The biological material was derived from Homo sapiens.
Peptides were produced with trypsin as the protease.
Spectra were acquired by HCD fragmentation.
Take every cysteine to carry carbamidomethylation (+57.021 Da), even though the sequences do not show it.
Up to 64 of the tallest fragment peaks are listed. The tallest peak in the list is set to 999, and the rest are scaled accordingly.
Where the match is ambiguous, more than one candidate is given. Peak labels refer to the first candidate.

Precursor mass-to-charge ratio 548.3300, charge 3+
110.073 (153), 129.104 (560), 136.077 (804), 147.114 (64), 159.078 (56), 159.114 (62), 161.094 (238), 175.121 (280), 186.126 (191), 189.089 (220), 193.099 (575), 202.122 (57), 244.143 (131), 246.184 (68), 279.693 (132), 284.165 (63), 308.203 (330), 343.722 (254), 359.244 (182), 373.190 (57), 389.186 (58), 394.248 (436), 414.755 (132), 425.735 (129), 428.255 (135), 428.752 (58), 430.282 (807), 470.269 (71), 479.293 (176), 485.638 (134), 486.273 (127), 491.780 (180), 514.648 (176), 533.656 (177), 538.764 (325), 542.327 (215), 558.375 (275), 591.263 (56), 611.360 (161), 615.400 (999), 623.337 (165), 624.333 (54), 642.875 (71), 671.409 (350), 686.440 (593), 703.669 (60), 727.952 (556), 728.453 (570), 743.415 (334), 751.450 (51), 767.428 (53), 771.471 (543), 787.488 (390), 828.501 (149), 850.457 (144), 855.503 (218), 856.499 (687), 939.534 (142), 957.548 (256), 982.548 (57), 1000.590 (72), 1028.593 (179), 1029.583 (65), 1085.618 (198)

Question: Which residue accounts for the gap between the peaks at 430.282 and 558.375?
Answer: The spacing comes out at 128.093. That corresponds to lysine (K), residue mass 128.095.

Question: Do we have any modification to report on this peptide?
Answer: Modifications to report: none.

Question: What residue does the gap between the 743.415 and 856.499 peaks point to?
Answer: Subtraction gives 113.084, which matches the residue mass of leucine or isoleucine (L/I) (113.084).

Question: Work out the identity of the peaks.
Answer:
615.400: y6
430.282: y4
856.499: b8
686.440: y7
728.453: y14^2+i
727.952: y14^2
771.471: y15^2
394.248: y8^2
787.488: y8
671.409: y13^2
743.415: b7
308.203: y6^2
175.121: y1
558.375: y5
957.548: b9
343.722: y7^2
161.094: a2
189.089: b2
542.327: parent-H2O^3
1085.618: b11
186.126: int GK
359.244: y3
1028.593: b10
514.648: y15^3
828.501: a8
939.534: b9-H2O
485.638: y14^3
279.693: y5^2
1000.590: a10
470.269: b9-H2O^2
642.875: b13^2
284.165: b3-H2O
428.752: b8^2

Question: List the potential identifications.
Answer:
#1 TSILRDGITAGKAALR (0.99)